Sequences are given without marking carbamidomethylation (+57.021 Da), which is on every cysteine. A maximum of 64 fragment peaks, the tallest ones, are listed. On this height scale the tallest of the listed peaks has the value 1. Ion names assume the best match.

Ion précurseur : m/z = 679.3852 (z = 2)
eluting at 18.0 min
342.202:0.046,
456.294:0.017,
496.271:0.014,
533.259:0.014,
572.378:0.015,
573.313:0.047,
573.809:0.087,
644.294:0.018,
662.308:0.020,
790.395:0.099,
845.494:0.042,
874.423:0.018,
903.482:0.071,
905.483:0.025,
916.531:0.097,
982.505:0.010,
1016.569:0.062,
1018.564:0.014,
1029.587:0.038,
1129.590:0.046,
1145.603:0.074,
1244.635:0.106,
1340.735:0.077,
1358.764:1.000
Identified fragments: 533.259: y5+, 662.308: y6+ +E, 790.395: y7+ +K, 903.482: y8+ +L, 1016.569: y9+ +I, 1145.603: y10+ +E, 573.313: y10++, 342.202: b3+ +IVE, 644.294: y6-H2O+
Peptide candidates: {"IVEILKEEEGAK": 0.99}
Molecular formula: C60H104N14O21 | Theoretical neutral mass: 1356.7500 Da | Mass error: +4.3 ppm | Matched intensity: 22% | Stretches of unproven order: I1-V2, E8-K12

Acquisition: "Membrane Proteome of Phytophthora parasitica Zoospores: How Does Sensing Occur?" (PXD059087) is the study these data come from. The sample is from Phytophthora nicotianae. Digestion: trypsin. Measurements were performed with timsTOF Pro as the instrument.